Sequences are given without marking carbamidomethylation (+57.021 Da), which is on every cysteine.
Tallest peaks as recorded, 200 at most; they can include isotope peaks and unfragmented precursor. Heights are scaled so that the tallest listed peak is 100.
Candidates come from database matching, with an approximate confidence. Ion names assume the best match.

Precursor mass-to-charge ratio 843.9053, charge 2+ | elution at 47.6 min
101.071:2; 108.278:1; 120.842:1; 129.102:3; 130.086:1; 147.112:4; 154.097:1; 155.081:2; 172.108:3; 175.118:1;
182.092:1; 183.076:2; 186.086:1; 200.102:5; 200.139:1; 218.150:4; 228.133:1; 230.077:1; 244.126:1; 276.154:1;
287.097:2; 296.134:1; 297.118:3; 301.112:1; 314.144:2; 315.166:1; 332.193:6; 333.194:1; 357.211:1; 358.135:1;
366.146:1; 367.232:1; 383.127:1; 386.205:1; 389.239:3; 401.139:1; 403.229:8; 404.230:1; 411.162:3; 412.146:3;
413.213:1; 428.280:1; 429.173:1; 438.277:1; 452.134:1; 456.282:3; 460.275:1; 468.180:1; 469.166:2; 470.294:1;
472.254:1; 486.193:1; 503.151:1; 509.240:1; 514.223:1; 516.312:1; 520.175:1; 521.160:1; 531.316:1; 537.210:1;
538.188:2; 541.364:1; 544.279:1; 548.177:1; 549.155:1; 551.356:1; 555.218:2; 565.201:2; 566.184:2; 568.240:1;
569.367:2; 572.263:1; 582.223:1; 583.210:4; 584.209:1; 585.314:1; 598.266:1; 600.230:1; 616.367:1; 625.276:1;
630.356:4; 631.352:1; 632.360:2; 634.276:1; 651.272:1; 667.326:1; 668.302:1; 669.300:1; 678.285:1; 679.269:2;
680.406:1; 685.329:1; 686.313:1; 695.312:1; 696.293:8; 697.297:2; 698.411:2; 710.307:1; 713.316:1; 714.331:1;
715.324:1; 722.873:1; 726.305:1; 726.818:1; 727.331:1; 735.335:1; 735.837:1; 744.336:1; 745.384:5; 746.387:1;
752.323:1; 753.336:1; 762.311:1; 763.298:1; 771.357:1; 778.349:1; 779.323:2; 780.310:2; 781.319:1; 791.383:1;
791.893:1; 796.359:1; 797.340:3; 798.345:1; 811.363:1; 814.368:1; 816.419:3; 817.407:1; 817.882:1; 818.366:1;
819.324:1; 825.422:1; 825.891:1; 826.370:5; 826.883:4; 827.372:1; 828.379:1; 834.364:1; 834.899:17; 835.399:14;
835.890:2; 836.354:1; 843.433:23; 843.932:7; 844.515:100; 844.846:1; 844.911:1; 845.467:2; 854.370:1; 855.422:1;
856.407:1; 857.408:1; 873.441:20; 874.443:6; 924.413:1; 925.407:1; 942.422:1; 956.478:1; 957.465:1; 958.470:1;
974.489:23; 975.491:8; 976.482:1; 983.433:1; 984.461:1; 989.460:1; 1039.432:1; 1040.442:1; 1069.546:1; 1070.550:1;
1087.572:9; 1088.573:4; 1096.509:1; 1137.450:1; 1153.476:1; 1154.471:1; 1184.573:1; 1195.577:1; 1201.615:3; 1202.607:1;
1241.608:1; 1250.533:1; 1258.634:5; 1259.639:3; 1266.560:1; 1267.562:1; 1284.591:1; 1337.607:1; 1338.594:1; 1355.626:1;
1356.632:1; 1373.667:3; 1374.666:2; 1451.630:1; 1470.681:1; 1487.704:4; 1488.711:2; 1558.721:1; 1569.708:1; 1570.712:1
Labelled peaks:
- a1+, 101.071
- y1-H2O+, 129.102
- y1-NH3+, 130.086
- y1+, 147.112
- a2+, 172.108
- b2-H2O+, 182.092
- b2-NH3+, 183.076
- int AN, 186.086
- b2+, 200.102
- y2-H2O+, 200.139
- y2+, 218.150
- int NL, 228.133
- int ND, 230.077
- int NDG, 287.097
- b3-H2O+, 296.134
- b3-NH3+, 297.118
- int AND, 301.112
- b3+, 314.144
- y3-NH3+, 315.166
- y3+, 332.193
- y3+ M+1, 333.194
- int ANDG, 358.135
- y4-NH3+, 386.205
- int NDGN, 401.139
- y4+, 403.229
- y4+ M+1, 404.230
- b4-H2O+, 411.162
- b4-NH3+, 412.146
- int NIAN, 413.213
- b4+, 429.173
- b5-H2O+, 468.180
- b5-NH3+, 469.166
- b5+, 486.193
- y5+, 516.312
- b6-H2O+, 582.223
- b6-NH3+, 583.210
- b6-NH3+ M+1, 584.209
- b6+, 600.230
- y6+, 630.356
- a7+, 685.329
- b7-H2O+, 695.312
- b7-NH3+, 696.293
- b7-NH3+ M+1, 697.297
- b7+, 713.316
- y15-NH3++, 735.837
- y7+, 745.384
- y7+ M+1, 746.387
- y16-NH3++, 771.357
- b8-H2O+, 796.359
- b8-NH3+, 797.340
- b8-NH3+ M+1, 798.345
- b8+, 814.368
- y8+, 816.419
- precursor-H2O++, 834.899
- precursor-H2O++ M+1, 835.399
- b9-NH3+, 854.370
- y9-NH3+, 856.407
- y9-NH3+ M+1, 857.408
- y9+, 873.441
- y9+ M+1, 874.443
- b10-H2O+, 924.413
- b10+, 942.422
- y10-H2O+, 956.478
- y10-NH3+, 957.465
- y10-NH3+ M+1, 958.470
- y10+, 974.489
- y10+ M+1, 975.491
- b11-H2O+, 1039.432
- b11-H2O+ M+1, 1040.442
- y11+, 1087.572
- y11+ M+1, 1088.573
- b12-H2O+, 1153.476
- b12-H2O+ M+1, 1154.471
- y12+, 1201.615
- y13-NH3+, 1241.608
- y13+, 1258.634
- y13+ M+1, 1259.639
- b13-H2O+, 1266.560
- b13-NH3+, 1267.562
- b14-H2O+, 1337.607
- b14-NH3+, 1338.594
- b14+, 1355.626
- y14-NH3+, 1356.632
- y14+, 1373.667
- y14+ M+1, 1374.666
- y15-NH3+, 1470.681
- y15+, 1487.704
- y15+ M+1, 1488.711
Possible identities:
- QANDGNLTGADNIANAK (near certain, 99%)
Modified residues: none
Error: -0.5 ppm
Intensity explained: 51%
Bond coverage: 15 of 16
Order taken from the database: Q1-A2

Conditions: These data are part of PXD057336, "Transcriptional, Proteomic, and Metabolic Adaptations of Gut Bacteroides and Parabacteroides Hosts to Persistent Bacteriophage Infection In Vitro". Enzyme used for proteolysis: trypsin. Fragmentation by HCD; spectra measured on Orbitrap Exploris 480.